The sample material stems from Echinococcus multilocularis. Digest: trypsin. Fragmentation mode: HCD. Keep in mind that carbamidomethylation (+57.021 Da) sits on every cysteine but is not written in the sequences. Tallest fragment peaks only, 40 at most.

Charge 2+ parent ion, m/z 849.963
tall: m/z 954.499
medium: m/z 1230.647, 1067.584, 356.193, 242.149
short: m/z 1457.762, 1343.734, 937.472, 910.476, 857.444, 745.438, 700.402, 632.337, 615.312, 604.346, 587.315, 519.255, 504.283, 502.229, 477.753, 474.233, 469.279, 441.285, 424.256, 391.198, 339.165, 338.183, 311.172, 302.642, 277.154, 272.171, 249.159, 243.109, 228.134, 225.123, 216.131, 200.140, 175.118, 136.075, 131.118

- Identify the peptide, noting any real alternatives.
  1. LQNIYLPPTQASTPR (confidence 99%)

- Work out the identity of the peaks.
  m/z 136.075: immonium Y
m/z 175.118: y1
m/z 200.140: internal NI-CO
m/z 225.123: b2-NH3
m/z 228.134: internal NI
m/z 242.149: b2
m/z 243.109: internal QN
m/z 249.159: internal IY-CO
m/z 272.171: y2
m/z 277.154: internal IY
m/z 338.183: b3-H2O
m/z 339.165: b3-NH3
m/z 356.193: b3
m/z 391.198: internal NIY
m/z 441.285: a4
m/z 469.279: b4
m/z 477.753: y9^2
m/z 504.283: internal NIYL
m/z 519.255: internal QNIY
m/z 604.346: a5
m/z 615.312: b5-NH3
m/z 632.337: b5
m/z 857.444: y8
m/z 937.472: y9-NH3
m/z 954.499: y9
m/z 1067.584: y10
m/z 1230.647: y11
m/z 1343.734: y12
m/z 1457.762: y13

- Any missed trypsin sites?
  Zero missed sites.

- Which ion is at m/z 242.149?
  What appears at m/z 242.149 is b2, namely the first 2 residues (LQ), charge 1+.